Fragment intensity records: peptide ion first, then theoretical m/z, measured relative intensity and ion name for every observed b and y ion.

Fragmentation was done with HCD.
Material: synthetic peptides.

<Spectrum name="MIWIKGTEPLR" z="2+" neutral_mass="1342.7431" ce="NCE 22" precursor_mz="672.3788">
<mz_values>175.119 245.132 385.256 400.735 431.211 457.277 514.298 544.295 550.317 606.859 615.346 672.367 672.390 729.412 800.462 830.459 913.547 959.502 1099.626 1169.639</mz_values>
<intensity_values>0.002 0.003 0.005 0.001 0.015 0.001 0.001 0.008 0.022 0.002 0.002 1.000 1.000 0.001 0.012 0.001 0.005 0.002 0.004 0.001</intensity_values>
<annotation>"y1+" "b2+" "y3+" "y7++" "b3+" "y8++" "y4+" "b4+" "y9++" "y10++" "y5+" "y6+" "b5+" "b6+" "y7+" "b7+" "y8+" "b8+" "y9+" "b10+"</annotation>
</Spectrum>

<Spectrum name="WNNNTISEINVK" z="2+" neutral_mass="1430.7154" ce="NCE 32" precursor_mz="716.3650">
<mz_values>147.113 246.181 301.130 360.224 415.172 473.308 602.351 623.325 689.383 802.467 1017.557 1131.600 1245.643</mz_values>
<intensity_values>0.489 0.127 0.347 0.451 0.055 0.513 0.238 0.047 1.000 0.541 0.264 0.527 0.226</intensity_values>
<annotation>"y1+" "y2+" "b2+" "y3+" "b3+" "y4+" "y5+" "y11++" "y6+" "y7+" "y9+" "y10+" "y11+"</annotation>
</Spectrum>

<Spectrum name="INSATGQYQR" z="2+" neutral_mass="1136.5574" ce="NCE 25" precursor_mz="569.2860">
<mz_values>175.119 228.134 303.178 315.166 376.688 386.203 412.206 455.723 466.241 487.251 512.744 594.299 651.321 672.331 752.369 823.406 835.394 910.438 1024.481</mz_values>
<intensity_values>0.073 0.523 0.055 0.171 0.033 0.060 0.009 0.044 0.111 0.031 0.171 0.069 0.494 0.013 0.740 0.320 0.009 1.000 0.243</intensity_values>
<annotation>"y1+" "b2+" "y2+" "b3+" "y6++" "b4+" "y7++" "y8++" "y3+" "b5+" "y9++" "y4+" "y5+" "b7+" "y6+" "y7+" "b8+" "y8+" "y9+"</annotation>
</Spectrum>

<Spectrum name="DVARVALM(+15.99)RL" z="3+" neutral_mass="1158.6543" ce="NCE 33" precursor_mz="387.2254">
<mz_values>132.102 215.103 221.624 274.665 288.203 310.183 435.238 437.768 442.241 473.287 522.821 548.323 612.346 619.360 718.428</mz_values>
<intensity_values>0.402 0.198 0.045 0.027 0.099 0.077 0.312 0.071 0.176 1.000 0.052 0.225 0.104 0.131 0.072</intensity_values>
<annotation>"y1+" "b2+" "b4++" "y4++" "y2+" "y5++" "y3+" "y7++" "b4+" "y8++" "y9++" "y4+" "b6+" "y5+" "y6+"</annotation>
</Spectrum>

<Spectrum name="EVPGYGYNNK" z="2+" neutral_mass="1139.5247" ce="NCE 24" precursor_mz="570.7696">
<mz_values>147.113 229.118 261.156 326.171 375.199 379.677 383.193 456.714 506.248 538.262 546.256 595.283 758.347 815.368 912.421</mz_values>
<intensity_values>0.002 0.046 0.002 0.001 0.004 0.002 0.001 1.000 0.004 0.003 0.002 0.032 0.016 0.028 0.151</intensity_values>
<annotation>"y1+" "b2+" "y2+" "b3+" "y3+" "y6++" "b4+" "y8++" "y9++" "y4+" "b5+" "y5+" "y6+" "y7+" "y8+"</annotation>
</Spectrum>

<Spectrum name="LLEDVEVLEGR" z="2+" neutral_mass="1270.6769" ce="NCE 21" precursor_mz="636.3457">
<mz_values>175.119 227.175 232.140 356.218 361.183 401.227 471.245 474.267 523.262 570.313 573.336 579.804 699.356 702.378 798.424 801.446 911.508 916.473 1040.551 1045.516 1097.573 1158.600</mz_values>
<intensity_values>0.017 0.675 0.187 0.162 0.232 0.004 0.146 0.333 0.163 0.244 0.265 0.129 0.127 0.642 0.138 0.187 0.086 0.367 0.061 1.000 0.007 0.069</intensity_values>
<annotation>"y1+" "b2+" "y2+" "b3+" "y3+" "y7++" "b4+" "y4+" "y9++" "b5+" "y5+" "y10++" "b6+" "y6+" "b7+" "y7+" "b8+" "y8+" "b9+" "y9+" "b10+" "y10+"</annotation>
</Spectrum>

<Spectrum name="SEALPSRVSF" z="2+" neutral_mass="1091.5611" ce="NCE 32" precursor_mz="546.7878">
<mz_values>166.086 217.082 253.118 288.119 346.690 401.203 403.232 508.288 595.320 692.373 741.389 805.457 840.457 876.494 927.489</mz_values>
<intensity_values>0.023 0.400 0.016 0.520 0.081 0.020 0.008 0.007 0.034 1.000 0.011 0.106 0.010 0.225 0.010</intensity_values>
<annotation>"y1+" "b2+" "y2+" "b3+" "y6++" "b4+" "y7++" "y4+" "y5+" "y6+" "b7+" "y7+" "b8+" "y8+" "b9+"</annotation>
</Spectrum>

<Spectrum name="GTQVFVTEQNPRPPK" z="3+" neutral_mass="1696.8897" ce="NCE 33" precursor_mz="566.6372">
<mz_values>147.113 159.076 171.113 244.166 287.135 297.690 341.218 386.203 418.741 483.262 497.319 533.272 533.786 583.320 594.372 656.854 706.388 708.415 770.418 836.474 965.516 1066.564 1165.632 1312.701</mz_values>
<intensity_values>0.102 0.243 0.015 0.119 0.448 0.079 0.533 0.157 0.091 0.143 0.076 0.057 0.817 0.542 1.000 0.896 0.416 0.525 0.093 0.424 0.261 0.587 0.131 0.089</intensity_values>
<annotation>"y1+" "b2+" "y3++" "y2+" "b3+" "y5++" "y3+" "b4+" "y7++" "y8++" "y4+" "b5+" "y9++" "y10++" "y5+" "y11++" "y12++" "y6+" "y13++" "y7+" "y8+" "y9+" "y10+" "y11+"</annotation>
</Spectrum>

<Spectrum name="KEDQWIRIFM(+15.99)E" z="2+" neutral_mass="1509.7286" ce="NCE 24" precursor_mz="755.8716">
<mz_values>148.060 258.145 295.096 373.172 442.164 501.230 555.248 608.827 682.345 687.310 711.349 800.394 824.433 956.495 1010.513 1069.579 1138.571 1216.647 1253.598 1382.641</mz_values>
<intensity_values>0.042 0.152 0.423 0.583 0.280 0.094 0.103 0.272 1.000 0.157 0.550 0.310 0.324 0.163 0.250 0.232 0.409 0.173 0.323 0.245</intensity_values>
<annotation>"y1+" "b2+" "y2+" "b3+" "y3+" "b4+" "y4+" "b9++" "b10++" "b5+" "y5+" "b6+" "y6+" "b7+" "y7+" "b8+" "y8+" "b9+" "y9+" "y10+"</annotation>
</Spectrum>

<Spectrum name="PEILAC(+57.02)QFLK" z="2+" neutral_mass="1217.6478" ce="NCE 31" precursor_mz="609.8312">
<mz_values>147.113 227.103 260.197 340.187 407.265 453.271 524.308 535.324 561.305 684.339 695.354 766.392 812.397 879.476 959.466 992.560 1121.602</mz_values>
<intensity_values>0.265 1.000 0.099 0.462 0.043 0.072 0.065 0.044 0.103 0.040 0.183 0.464 0.134 0.528 0.084 0.515 0.217</intensity_values>
<annotation>"y1+" "b2+" "y2+" "b3+" "y3+" "b4+" "b5+" "y4+" "y9++" "b6+" "y5+" "y6+" "b7+" "y7+" "b8+" "y8+" "y9+"</annotation>
</Spectrum>

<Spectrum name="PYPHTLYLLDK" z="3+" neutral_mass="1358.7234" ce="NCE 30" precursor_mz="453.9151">
<mz_values>147.113 248.121 261.123 262.140 298.645 355.187 375.224 436.719 488.308 495.235 501.785 550.311 631.843 651.371 764.455 865.503 872.430</mz_values>
<intensity_values>0.984 0.315 0.433 0.504 0.528 0.170 0.495 0.176 0.397 0.163 1.000 0.642 0.293 0.870 0.224 0.454 0.147</intensity_values>
<annotation>"y1+" "b4++" "b2+" "y2+" "b5++" "b6++" "y3+" "b7++" "y4+" "b4+" "y8++" "y9++" "y10++" "y5+" "y6+" "y7+" "b7+"</annotation>
</Spectrum>

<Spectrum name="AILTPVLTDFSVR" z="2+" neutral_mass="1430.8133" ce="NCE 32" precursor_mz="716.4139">
<mz_values>175.119 185.128 274.187 298.213 361.219 399.260 419.227 468.761 496.313 508.288 517.287 567.811 595.381 623.315 708.465 724.362 837.446 936.515 1033.568 1134.615 1247.699</mz_values>
<intensity_values>0.037 0.394 0.007 0.209 0.017 0.144 0.002 0.002 0.003 0.180 0.204 0.052 0.005 0.055 0.001 0.177 0.241 0.092 1.000 0.157 0.085</intensity_values>
<annotation>"y1+" "b2+" "y2+" "b3+" "y3+" "b4+" "y7++" "y8++" "b5+" "y4+" "y9++" "y10++" "b6+" "y5+" "b7+" "y6+" "y7+" "y8+" "y9+" "y10+" "y11+"</annotation>
</Spectrum>

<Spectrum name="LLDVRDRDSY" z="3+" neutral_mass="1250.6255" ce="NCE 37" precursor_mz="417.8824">
<mz_values>182.081 227.175 269.113 342.202 406.188 455.723 513.236 540.241 569.778 655.268 811.369</mz_values>
<intensity_values>0.124 0.016 0.038 0.004 0.029 1.000 0.179 0.069 0.194 0.078 0.002</intensity_values>
<annotation>"y1+" "b2+" "y2+" "b3+" "y6++" "y7++" "y8++" "y4+" "y9++" "y5+" "y6+"</annotation>
</Spectrum>